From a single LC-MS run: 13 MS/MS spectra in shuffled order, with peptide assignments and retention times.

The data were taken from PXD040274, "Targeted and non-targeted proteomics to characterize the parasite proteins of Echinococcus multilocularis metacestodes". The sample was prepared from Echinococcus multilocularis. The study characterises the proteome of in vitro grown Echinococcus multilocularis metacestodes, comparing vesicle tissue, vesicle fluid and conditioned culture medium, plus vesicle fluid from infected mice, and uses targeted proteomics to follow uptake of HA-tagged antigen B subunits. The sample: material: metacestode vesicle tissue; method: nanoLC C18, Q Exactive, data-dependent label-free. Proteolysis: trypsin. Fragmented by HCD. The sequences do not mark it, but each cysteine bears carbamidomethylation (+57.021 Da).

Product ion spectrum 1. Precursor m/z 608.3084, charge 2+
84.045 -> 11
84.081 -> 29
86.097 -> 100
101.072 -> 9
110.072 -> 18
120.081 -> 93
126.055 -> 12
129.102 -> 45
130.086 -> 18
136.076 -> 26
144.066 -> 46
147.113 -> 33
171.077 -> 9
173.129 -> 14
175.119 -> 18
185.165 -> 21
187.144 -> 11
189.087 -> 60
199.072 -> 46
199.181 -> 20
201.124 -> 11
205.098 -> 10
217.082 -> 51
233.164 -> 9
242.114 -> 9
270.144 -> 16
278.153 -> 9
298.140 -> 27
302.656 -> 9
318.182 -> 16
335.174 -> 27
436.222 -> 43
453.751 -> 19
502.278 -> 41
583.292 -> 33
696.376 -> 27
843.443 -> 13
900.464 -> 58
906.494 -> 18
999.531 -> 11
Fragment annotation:
* 147.113 = y1+ +K
* 278.153 = y2+ +M
* 335.174 = y3+ +G
* 436.222 = y4+ +T
* 583.292 = y5+ +F
* 696.376 = y6+ +L
* 843.443 = y7+ +F
* 900.464 = y8+ +G
* 999.531 = y9+ +V
* 217.082 = b2+ +DT
* 129.102 = y1-H2O+
* 130.086 = y1-NH3+
* 199.072 = b2-H2O+
* 298.140 = b3-H2O+
* 189.087 = a2+
* 173.129 = internal TV-CO
* 201.124 = internal TV
* 205.098 = internal GF
* 318.182 = internal GFL
* 84.081 = imm. K-NH3
* 86.097 = imm. L/I
* 120.081 = imm. F
Proposed peptides:
1. DTVGFLFTGMK (99%)
Recorded at 40.1 min

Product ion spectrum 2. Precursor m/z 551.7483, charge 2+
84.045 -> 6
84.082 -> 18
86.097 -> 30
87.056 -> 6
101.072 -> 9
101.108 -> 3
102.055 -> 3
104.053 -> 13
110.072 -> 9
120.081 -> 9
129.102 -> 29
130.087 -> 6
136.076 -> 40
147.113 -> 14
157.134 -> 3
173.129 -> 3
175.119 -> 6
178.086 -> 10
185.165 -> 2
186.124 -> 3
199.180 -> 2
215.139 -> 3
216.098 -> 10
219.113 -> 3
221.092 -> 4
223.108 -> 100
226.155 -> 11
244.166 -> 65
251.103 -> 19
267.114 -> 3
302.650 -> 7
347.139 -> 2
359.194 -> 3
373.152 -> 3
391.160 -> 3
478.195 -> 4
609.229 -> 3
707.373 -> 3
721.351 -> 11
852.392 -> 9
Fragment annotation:
* 147.113 = y1+ +K
* 244.166 = y2+ +P
* 359.194 = y3+ +D
* 721.351 = y6+ +SQF
* 852.392 = y7+ +M
* 251.103 = b2+ +SY
* 129.102 = y1-H2O+
* 130.087 = y1-NH3+
* 226.155 = y2-H2O+
* 223.108 = a2+
* 216.098 = internal SQ
* 347.139 = internal MSQ
* 391.160 = internal QFD
* 478.195 = internal SQFD
* 84.045 = imm. Q-NH3
* 84.082 = imm. K-NH3
* 101.072 = imm. Q
* 101.108 = imm. K
* 104.053 = imm. M
* 120.081 = imm. F
* 136.076 = imm. Y
Proposed peptides:
1. SYMSQFDPK (99%)
Recorded at 25.7 min

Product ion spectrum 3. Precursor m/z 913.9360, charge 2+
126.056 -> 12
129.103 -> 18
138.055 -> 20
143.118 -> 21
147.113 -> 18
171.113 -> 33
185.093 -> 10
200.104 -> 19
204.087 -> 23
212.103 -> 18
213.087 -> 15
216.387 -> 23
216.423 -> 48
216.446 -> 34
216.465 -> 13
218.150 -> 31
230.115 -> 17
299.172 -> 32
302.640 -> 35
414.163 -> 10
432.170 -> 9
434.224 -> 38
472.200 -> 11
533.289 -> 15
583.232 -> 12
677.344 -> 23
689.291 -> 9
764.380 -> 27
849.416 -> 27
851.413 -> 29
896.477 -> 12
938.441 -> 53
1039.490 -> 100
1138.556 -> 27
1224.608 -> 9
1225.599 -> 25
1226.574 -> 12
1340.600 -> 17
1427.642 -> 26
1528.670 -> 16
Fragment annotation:
* 147.113 = y1+ +K
* 218.150 = y2+ +A
* 434.224 = y4+ +SE
* 533.289 = y5+ +V
* 677.344 = y7+ +GS
* 764.380 = y8+ +S
* 851.413 = y9+ +S
* 938.441 = y10+ +S
* 1039.490 = y11+ +T
* 1138.556 = y12+ +V
* 1225.599 = y13+ +S
* 1340.600 = y14+ +D
* 1427.642 = y15+ +S
* 1528.670 = y16+ +T
* 171.113 = b2+ +VA
* 299.172 = b3+ +Q
* 129.103 = y1-H2O+
* 143.118 = a2+
* 200.104 = internal AQ
* 212.103 = internal QT-H2O
* 230.115 = internal QT
* 432.170 = internal QTSD
Proposed peptides:
1. VAQTSDSVTSSSGSVSEAK (99%)
Recorded at 16.9 min

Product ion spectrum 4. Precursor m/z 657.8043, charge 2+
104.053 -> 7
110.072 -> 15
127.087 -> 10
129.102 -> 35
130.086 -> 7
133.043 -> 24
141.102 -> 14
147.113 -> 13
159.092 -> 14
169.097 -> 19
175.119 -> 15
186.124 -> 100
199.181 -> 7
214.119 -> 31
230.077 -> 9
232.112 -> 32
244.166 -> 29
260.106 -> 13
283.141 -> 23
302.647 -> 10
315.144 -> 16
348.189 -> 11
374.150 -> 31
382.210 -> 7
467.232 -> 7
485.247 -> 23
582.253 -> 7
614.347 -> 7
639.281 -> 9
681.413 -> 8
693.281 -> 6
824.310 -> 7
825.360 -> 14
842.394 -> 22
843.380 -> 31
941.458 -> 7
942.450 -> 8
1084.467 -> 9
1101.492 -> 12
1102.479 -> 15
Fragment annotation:
* 147.113 = y1+ +K
* 348.189 = y3+ +SN
* 485.247 = y4+ +H
* 842.394 = y7+ +WGN
* 941.458 = y8+ +V
* 1101.492 = y9+ +C
* 214.119 = b2+ +NV
* 374.150 = b3+ +C
* 129.102 = y1-H2O+
* 130.086 = y1-NH3+
* 467.232 = y4-H2O+
* 639.281 = y6-NH3+
* 825.360 = y7-NH3+
* 1084.467 = y9-NH3+
* 186.124 = a2+
* 232.112 = internal VC-CO
* 260.106 = internal VC
* 110.072 = imm. H
* 133.043 = imm. C(cam)
* 159.092 = imm. W
Proposed peptides:
1. NVCVWGNHSNK (99%)
Recorded at 19.0 min

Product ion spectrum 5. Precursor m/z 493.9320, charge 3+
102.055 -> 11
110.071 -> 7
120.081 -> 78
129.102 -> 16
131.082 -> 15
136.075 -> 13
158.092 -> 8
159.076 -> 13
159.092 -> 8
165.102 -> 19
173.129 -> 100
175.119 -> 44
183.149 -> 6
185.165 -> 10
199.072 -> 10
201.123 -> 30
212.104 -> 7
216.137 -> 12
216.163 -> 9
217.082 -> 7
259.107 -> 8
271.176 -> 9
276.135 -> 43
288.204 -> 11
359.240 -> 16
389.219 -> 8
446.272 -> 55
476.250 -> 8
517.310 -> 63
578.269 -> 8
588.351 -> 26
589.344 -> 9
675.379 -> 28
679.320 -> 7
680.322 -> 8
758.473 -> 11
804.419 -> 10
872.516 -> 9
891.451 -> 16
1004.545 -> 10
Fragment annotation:
* 175.119 = y1+ +R
* 288.204 = y2+ +I
* 359.240 = y3+ +A
* 446.272 = y4+ +S
* 517.310 = y5+ +A
* 588.351 = y6+ +A
* 675.379 = y7+ +S
* 804.419 = y8+ +E
* 891.451 = y9+ +S
* 1004.545 = y10+ +L
* 201.123 = b2+ +SI
* 476.250 = b4+ +FQ
* 158.092 = y1-NH3+
* 271.176 = y2-NH3+
* 173.129 = a2+
* 131.082 = internal SA-CO
* 159.076 = internal SA
* 199.072 = internal SE-H2O
* 217.082 = internal SE
* 276.135 = internal FQ
* 389.219 = internal IFQ
* 102.055 = imm. E
* 120.081 = imm. F
Proposed peptides:
1. SIFQLSESAASAIR (99%)
Recorded at 37.7 min

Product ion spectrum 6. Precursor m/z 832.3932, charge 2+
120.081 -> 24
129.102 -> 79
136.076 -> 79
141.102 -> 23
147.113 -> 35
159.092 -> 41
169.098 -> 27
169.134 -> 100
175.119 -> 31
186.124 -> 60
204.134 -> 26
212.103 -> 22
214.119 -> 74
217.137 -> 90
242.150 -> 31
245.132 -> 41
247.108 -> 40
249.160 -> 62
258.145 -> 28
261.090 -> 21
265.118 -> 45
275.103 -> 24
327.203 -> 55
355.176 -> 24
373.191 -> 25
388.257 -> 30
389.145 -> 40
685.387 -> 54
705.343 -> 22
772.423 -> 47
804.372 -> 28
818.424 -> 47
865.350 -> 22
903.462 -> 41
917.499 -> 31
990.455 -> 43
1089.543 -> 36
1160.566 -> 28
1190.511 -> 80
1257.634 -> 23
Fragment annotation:
* 147.113 = y1+ +K
* 388.257 = y3+ +LQ
* 685.387 = y6+ +PEA
* 772.423 = y7+ +S
* 903.462 = y8+ +M
* 1089.543 = y9+ +W
* 1257.634 = y11+ +PA
* 129.102 = y1-H2O+
* 258.145 = y2-NH3+
* 275.103 = b2-H2O+
* 389.145 = b3-H2O+
* 265.118 = a2+
* 355.176 = internal PAW
* 136.076 = imm. Y
* 159.092 = imm. W
Proposed peptides:
1. EYNPAWMSPEALQK (99%)
Recorded at 33.6 min

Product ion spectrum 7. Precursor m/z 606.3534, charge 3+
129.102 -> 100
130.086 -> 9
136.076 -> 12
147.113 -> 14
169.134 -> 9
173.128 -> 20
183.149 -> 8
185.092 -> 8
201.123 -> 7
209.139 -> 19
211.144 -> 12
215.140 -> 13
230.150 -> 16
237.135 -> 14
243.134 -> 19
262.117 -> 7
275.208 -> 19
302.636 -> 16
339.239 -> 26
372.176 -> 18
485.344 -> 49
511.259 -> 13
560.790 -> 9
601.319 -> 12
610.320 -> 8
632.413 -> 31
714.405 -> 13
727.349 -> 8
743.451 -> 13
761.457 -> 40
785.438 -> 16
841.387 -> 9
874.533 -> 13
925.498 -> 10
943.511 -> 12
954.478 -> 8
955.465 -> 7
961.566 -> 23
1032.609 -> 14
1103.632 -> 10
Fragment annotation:
* 147.113 = y1+ +K
* 275.208 = y2+ +K
* 485.344 = y4+ +PL
* 632.413 = y5+ +F
* 761.457 = y6+ +E
* 874.533 = y7+ +I
* 961.566 = y8+ +S
* 1032.609 = y9+ +A
* 230.150 = b2+ +TK
* 601.319 = b5+ +IEE
* 714.405 = b6+ +L
* 785.438 = b7+ +A
* 943.511 = b9+ +AS
* 129.102 = y1-H2O+
* 130.086 = y1-NH3+
* 743.451 = y6-H2O+
* 925.498 = b9-H2O+
* 173.128 = internal SI-CO
* 183.149 = internal PL-CO
* 201.123 = internal SI
* 211.144 = internal PL
* 215.140 = internal IE-CO
* 243.134 = internal IE
* 339.239 = internal PLK
* 372.176 = internal IEE
Proposed peptides:
1. TKIEELAASIEFPLKK (99%)
Recorded at 37.1 min

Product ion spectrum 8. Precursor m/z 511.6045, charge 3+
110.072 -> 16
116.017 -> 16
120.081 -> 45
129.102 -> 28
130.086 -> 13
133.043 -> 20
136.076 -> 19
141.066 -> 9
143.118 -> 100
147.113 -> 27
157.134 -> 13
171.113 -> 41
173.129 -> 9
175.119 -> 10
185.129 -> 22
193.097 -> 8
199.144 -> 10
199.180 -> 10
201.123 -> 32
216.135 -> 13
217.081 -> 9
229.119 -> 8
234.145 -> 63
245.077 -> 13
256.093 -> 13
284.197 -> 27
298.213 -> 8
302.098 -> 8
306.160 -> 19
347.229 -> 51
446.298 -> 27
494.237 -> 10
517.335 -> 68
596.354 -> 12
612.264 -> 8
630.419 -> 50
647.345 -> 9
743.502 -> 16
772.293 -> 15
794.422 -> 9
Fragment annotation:
* 147.113 = y1+ +K
* 234.145 = y2+ +S
* 347.229 = y3+ +L
* 446.298 = y4+ +V
* 517.335 = y5+ +A
* 630.419 = y6+ +I
* 743.502 = y7+ +I
* 171.113 = b2+ +GL
* 129.102 = y1-H2O+
* 130.086 = y1-NH3+
* 216.135 = y2-H2O+
* 612.264 = b7-H2O+
* 772.293 = b8-H2O+
* 143.118 = a2+
* 157.134 = internal IA-CO
* 173.129 = internal LS-CO
* 185.129 = internal IA
* 201.123 = internal LS
* 217.081 = internal TD
* 245.077 = internal DE
* 284.197 = internal IAV
* 298.213 = internal IIA
* 302.098 = internal DEG
* 133.043 = imm. C(cam)
Proposed peptides:
1. GLGTDEGCIIAVLSK (99%)
Recorded at 39.7 min

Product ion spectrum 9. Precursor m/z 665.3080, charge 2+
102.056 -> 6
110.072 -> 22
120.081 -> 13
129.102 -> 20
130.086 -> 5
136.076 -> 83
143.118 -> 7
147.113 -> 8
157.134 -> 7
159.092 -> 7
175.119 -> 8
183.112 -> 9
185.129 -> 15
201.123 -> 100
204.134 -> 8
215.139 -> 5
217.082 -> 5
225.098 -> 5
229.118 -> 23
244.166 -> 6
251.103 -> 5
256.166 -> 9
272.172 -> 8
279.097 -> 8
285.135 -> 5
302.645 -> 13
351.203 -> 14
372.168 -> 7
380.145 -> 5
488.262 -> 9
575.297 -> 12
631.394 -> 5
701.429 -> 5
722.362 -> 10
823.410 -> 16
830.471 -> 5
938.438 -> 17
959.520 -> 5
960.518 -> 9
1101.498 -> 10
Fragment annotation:
* 147.113 = y1+ +K
* 204.134 = y2+ +G
* 351.203 = y3+ +F
* 488.262 = y4+ +H
* 575.297 = y5+ +S
* 722.362 = y6+ +F
* 823.410 = y7+ +T
* 938.438 = y8+ +D
* 1101.498 = y9+ +Y
* 229.118 = b2+ +DL
* 129.102 = y1-H2O+
* 130.086 = y1-NH3+
* 201.123 = a2+
* 217.082 = internal DT
* 225.098 = internal SH
* 251.103 = internal YD-CO
* 279.097 = internal YD
* 285.135 = internal HF
* 372.168 = internal FSH
* 380.145 = internal YDT
* 110.072 = imm. H
* 120.081 = imm. F
* 136.076 = imm. Y
Proposed peptides:
1. DLYDTFSHFGK (99%)
Recorded at 35.5 min

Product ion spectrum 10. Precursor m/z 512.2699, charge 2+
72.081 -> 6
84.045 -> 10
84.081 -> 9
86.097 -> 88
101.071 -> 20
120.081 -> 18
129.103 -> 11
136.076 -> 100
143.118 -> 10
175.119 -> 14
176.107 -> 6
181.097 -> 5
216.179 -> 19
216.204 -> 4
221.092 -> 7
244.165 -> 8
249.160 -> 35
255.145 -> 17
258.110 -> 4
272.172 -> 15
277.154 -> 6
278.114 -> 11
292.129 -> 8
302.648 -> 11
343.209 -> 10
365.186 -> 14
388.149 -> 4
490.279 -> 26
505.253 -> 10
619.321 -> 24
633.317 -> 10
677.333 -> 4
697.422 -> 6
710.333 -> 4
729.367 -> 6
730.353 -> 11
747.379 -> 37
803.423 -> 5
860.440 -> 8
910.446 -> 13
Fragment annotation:
* 175.119 = y1+ +R
* 272.172 = y2+ +P
* 343.209 = y3+ +A
* 490.279 = y4+ +F
* 619.321 = y5+ +E
* 747.379 = y6+ +Q
* 910.446 = y7+ +Y
* 277.154 = b2+ +IY
* 255.145 = y2-NH3+
* 729.367 = y6-H2O+
* 730.353 = y6-NH3+
* 365.186 = y6-H2O++
* 249.160 = a2+
* 258.110 = internal QE
* 292.129 = internal YQ
* 84.045 = imm. E-H2O
* 86.097 = imm. L/I
* 101.071 = imm. Q
* 120.081 = imm. F
* 136.076 = imm. Y
Proposed peptides:
1. IYQEFAPR (90%)
Recorded at 22.8 min

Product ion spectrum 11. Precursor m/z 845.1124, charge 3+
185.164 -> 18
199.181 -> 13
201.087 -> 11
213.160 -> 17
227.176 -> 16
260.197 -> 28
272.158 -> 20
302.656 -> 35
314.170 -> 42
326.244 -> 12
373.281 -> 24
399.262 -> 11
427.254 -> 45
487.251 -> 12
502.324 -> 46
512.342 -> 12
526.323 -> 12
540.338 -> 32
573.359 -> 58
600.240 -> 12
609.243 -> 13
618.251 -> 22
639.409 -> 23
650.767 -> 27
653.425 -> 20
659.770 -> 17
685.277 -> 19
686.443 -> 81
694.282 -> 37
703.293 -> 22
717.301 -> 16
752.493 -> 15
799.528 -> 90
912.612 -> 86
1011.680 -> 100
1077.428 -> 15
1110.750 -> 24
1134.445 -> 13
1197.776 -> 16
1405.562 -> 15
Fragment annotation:
* 260.197 = y2+ +LK
* 373.281 = y3+ +L
* 502.324 = y4+ +E
* 573.359 = y5+ +A
* 686.443 = y6+ +I
* 799.528 = y7+ +L
* 912.612 = y8+ +I
* 1011.680 = y9+ +V
* 1110.750 = y10+ +V
* 1197.776 = y11+ +S
* 272.158 = b3+ +VAT
* 487.251 = b5+ +SQ
* 717.301 = b7+ +DD
* 1077.428 = b11+
* 1134.445 = b12+ +G
* 1405.562 = b15-H2O+
* 185.164 = internal VI-CO
* 199.181 = internal IL-CO
* 201.087 = internal AE
* 213.160 = internal VI
* 227.176 = internal IL
* 314.170 = internal IAE
* 326.244 = internal VIL
* 399.262 = internal SVVI
* 427.254 = internal LIAE
Proposed peptides:
1. VATSQDDSTGDGTTSVVILIAELLK (99%)
Recorded at 52.4 min

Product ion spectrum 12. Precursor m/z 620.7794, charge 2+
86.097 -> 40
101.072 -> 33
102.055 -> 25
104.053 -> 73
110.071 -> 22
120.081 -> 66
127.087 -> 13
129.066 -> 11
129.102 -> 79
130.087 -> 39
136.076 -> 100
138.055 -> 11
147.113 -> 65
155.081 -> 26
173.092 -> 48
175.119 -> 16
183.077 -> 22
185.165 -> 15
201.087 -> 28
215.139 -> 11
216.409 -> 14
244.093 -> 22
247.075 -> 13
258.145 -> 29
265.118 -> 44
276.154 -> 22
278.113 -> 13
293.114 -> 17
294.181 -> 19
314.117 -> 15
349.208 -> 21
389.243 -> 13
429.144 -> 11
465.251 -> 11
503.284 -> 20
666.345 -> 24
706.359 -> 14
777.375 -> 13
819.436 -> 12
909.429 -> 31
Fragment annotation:
* 147.113 = y1+ +K
* 276.154 = y2+ +E
* 389.243 = y3+ +I
* 503.284 = y4+ +N
* 666.345 = y5+ +Y
* 909.429 = y7+ +DQ
* 201.087 = b2+ +EA
* 129.102 = y1-H2O+
* 130.087 = y1-NH3+
* 258.145 = y2-H2O+
* 777.375 = y6-NH3+
* 183.077 = b2-H2O+
* 314.117 = b3-H2O+
* 429.144 = b4-H2O+
* 102.055 = a1+
* 173.092 = a2+
* 244.093 = internal DQ
* 247.075 = internal MD
* 278.113 = internal YN
* 86.097 = imm. L/I
* 101.072 = imm. Q
* 104.053 = imm. M
* 136.076 = imm. Y
Proposed peptides:
1. EAMDQYNIEK (99%)
Recorded at 21.6 min

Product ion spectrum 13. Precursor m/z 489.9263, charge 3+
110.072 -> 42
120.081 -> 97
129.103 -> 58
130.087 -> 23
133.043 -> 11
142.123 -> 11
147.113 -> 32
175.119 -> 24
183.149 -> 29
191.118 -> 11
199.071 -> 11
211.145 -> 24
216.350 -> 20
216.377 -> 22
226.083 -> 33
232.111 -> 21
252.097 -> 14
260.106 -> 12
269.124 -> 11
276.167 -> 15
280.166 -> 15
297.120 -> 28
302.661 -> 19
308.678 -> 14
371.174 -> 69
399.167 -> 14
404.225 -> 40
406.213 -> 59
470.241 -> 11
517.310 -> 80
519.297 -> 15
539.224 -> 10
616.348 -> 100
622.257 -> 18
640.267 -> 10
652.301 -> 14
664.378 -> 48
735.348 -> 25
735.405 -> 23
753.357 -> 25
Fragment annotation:
* 147.113 = y1+ +K
* 406.213 = y3+ +CV
* 519.297 = y4+ +I
* 616.348 = y5+ +P
* 308.678 = y5++
* 652.301 = b6+
* 753.357 = b7+ +T
* 129.103 = y1-H2O+
* 130.087 = y1-NH3+
* 735.348 = b7-H2O+
* 371.174 = internal PIC
* 470.241 = internal VPIC
* 110.072 = imm. H
* 133.043 = imm. C(cam)
Proposed peptides:
1. ITEHGNTVPICVK (99%)
Recorded at 21.4 min